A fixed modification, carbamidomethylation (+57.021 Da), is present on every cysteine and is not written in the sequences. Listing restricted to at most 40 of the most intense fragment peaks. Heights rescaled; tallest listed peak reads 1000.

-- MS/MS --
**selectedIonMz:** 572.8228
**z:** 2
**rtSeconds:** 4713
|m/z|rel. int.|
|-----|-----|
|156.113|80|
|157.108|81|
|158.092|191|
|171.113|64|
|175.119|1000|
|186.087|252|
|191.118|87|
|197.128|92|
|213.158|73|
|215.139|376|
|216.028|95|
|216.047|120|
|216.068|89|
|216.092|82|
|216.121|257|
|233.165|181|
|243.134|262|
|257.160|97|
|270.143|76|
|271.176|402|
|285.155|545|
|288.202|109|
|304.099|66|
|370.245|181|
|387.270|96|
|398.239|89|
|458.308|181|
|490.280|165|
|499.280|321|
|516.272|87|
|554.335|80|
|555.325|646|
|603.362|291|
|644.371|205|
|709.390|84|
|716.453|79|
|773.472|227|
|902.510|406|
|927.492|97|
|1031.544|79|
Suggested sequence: LEEGILALMR, 99%
Elemental formula: C50H89N13O15S
Error: -1.0 ppm
Observed mass: 1143.631 Da
Explained peaks: y1-H2O 157.108, y1-NH3 158.092, y1 175.119, a2 215.139, b2 243.134, y4 490.280, y9++ 516.272, y5 603.362, y6 716.453, y7 773.472, y8 902.510, y9 1031.544

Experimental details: organism=Bos taurus. Conditions of this sample: material: anterior pituitary; time: 21 weeks of age. The protease used was trypsin. The spectra come from Q Exactive HF, and fragmentation was by HCD.